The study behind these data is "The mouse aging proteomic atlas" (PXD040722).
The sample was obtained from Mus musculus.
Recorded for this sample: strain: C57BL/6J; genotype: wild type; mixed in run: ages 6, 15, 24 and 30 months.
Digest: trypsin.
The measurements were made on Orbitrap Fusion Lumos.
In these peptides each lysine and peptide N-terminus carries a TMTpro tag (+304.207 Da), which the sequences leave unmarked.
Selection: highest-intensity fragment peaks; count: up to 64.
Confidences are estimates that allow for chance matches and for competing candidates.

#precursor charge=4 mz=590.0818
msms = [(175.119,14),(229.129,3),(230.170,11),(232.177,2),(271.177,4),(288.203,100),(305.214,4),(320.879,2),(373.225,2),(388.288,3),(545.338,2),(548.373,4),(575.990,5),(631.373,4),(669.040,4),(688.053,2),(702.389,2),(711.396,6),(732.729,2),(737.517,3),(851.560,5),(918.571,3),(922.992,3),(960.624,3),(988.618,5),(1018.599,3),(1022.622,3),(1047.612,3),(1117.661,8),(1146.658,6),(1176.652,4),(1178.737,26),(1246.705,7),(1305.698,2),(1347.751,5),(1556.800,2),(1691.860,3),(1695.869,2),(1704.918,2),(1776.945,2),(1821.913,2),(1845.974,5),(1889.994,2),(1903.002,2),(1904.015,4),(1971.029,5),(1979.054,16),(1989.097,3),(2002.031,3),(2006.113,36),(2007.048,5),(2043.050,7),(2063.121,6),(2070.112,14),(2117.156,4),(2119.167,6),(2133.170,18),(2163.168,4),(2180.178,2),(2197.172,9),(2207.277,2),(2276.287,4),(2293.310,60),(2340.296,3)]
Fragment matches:
175.119: y1
271.177: y2-NH3
288.203: y2
305.214: intact tag
373.225: b4+++
737.517: b1
851.560: b2
918.571: y5-CH4SO
960.624: a3
988.618: b3
1047.612: y6-CH4SO
1117.661: b4
1176.652: y7-CH4SO
1246.705: b5
1305.698: y8-CH4SO
1556.800: y10-CH4SO
2006.113: b9-CH4SO
2070.112: b9
Leading candidate: KNHEEEM[Oxidation]KDLR, 0.99
PTMs: oxidation on M7 | Calculated monoisotopic mass: 2356.2991 Da | Precursor error: -0.4 ppm | Backbone bonds with an ion: 7 of 10 | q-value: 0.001 | From protein: Keratin, type I cytoskeletal 10 (KRT10, P13645) | Order taken from the database: E6-D9